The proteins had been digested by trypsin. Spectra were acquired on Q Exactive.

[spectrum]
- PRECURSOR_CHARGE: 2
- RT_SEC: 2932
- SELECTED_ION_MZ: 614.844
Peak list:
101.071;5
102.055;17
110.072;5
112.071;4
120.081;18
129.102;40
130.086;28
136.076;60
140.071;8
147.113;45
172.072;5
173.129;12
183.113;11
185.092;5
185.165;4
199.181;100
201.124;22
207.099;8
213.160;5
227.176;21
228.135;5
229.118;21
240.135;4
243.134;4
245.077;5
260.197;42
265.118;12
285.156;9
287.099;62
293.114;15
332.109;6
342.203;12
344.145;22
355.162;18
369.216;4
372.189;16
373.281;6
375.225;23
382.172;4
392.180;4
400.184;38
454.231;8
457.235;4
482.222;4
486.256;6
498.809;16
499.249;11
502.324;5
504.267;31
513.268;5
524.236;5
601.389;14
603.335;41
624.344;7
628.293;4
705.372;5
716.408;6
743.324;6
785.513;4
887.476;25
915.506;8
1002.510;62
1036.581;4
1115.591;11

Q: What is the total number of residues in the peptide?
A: Residues: 11.

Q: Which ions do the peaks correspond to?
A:
147.113 y1 +K
260.197 y2 +I
375.225 y3 +D
504.267 y4 +E
603.335 y5 +V
887.476 y8 +GNI
1002.510 y9 +D
1115.591 y10 +L
227.176 b2 +IL
342.203 b3 +D
513.268 b5 +GN
129.102 y1-H2O
130.086 y1-NH3
486.256 y4-H2O
199.181 a2
172.072 internal GN
185.165 internal IV-CO
201.124 internal LD-CO
213.160 internal IV
228.135 internal NI
229.118 internal LD
245.077 internal ED
285.156 internal GNI
287.099 internal DGN
344.145 internal VED
400.184 internal LDGN
102.055 Imm-E

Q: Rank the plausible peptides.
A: ILDGNIVEDIK (99%)

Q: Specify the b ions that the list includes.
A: b2, b3 and b5.